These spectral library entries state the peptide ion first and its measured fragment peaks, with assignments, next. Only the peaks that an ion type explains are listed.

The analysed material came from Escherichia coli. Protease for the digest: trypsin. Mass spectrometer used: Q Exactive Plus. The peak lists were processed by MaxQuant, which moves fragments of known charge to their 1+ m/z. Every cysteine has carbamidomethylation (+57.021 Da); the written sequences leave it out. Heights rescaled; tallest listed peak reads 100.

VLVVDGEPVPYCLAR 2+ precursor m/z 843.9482
171.150 3 internal VV-CO
175.119 2 y1
185.165 14 a2
199.144 2 internal VV
213.160 44 b2
302.098 2 internal DGE
312.228 28 b3
314.173 4 internal VVD
401.167 5 internal VDGE
526.325 2 b5
712.382 3 b7
779.386 38 y6
975.508 100 y8
1104.540 7 y9
1161.569 15 y10
1276.600 30 y11
1375.664 15 y12
1474.720 4 y13
Probability: 99%

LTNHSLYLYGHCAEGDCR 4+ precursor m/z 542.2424
110.072 38 H immonium
136.076 87 Y immonium
175.119 9 y1
187.144 8 a2
335.150 70 y2
502.685 26 y8^2
507.197 29 y4
531.197 41 y9^2
553.277 9 b5
666.358 8 b6
669.270 58 y11^2
750.805 22 y12^2
829.415 21 b7
850.857 8 y14^2
867.303 49 y7
1224.449 100 y10
Probability: 99%